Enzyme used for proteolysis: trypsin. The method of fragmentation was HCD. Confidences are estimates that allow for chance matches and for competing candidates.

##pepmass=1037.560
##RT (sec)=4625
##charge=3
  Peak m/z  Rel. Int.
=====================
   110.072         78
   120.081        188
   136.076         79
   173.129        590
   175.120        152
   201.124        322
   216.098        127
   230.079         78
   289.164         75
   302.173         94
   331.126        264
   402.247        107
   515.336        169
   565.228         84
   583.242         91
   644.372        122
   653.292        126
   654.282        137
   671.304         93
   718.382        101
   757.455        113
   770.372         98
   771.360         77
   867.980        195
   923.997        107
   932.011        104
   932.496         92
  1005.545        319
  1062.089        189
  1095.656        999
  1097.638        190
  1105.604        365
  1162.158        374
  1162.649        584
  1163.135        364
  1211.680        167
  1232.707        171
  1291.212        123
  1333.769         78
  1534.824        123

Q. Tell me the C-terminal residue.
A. R, that is, arginine.

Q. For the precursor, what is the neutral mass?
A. That works out to 3109.658 Da: (m/z − 1.00728) × 3.

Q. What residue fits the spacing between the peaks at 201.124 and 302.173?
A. A difference of 101.049 is observed; it matches threonine (T), residue mass 101.048.

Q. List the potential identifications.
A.
  SITNDSAVLSLFQSINSTHPQLLELLNR, probability 0.99

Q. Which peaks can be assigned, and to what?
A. 1095.656 is y9 | 173.129 is a2 | 1162.158 is y20^2 | 1105.604 is y19^2 | 201.124 is b2 | 1005.545 is y17^2 | 331.126 is int TND | 867.980 is y15^2 | 1062.089 is y18^2 | 120.081 is imm F | 1232.707 is y10 | 515.336 is y4 | 1211.680 is y21^2 | 175.120 is y1 | 216.098 is int TN | 1534.824 is y13 | 644.372 is y5 | 757.455 is y6 | 402.247 is y3 | 932.011 is y16^2 | 770.372 is b8-H2O | 302.173 is b3 | 671.304 is b7-H2O | 110.072 is imm H | 1333.769 is y11 | 230.079 is int ND | 771.360 is b8-NH3 | 289.164 is y2

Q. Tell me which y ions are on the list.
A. y1, y2, y3, y4, y5, y6, y9, y10, y11, y13, y15, y16, y17, y18, y19, y20 and y21.

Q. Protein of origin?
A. Hepatocyte growth factor-regulated tyrosine kinase substrate (Hgs, Q9JJ50, Rattus norvegicus), residues 431 to 458.

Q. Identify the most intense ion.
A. m/z 1095.656 is due to y9, that is, the last 9 residues (PQLLELLNR), charge 1+.

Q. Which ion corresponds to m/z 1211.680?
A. Ion y21^2 is the peak at m/z 1211.680: the last 21 residues (VLSLFQSINSTHPQLLELLNR), charge 2+.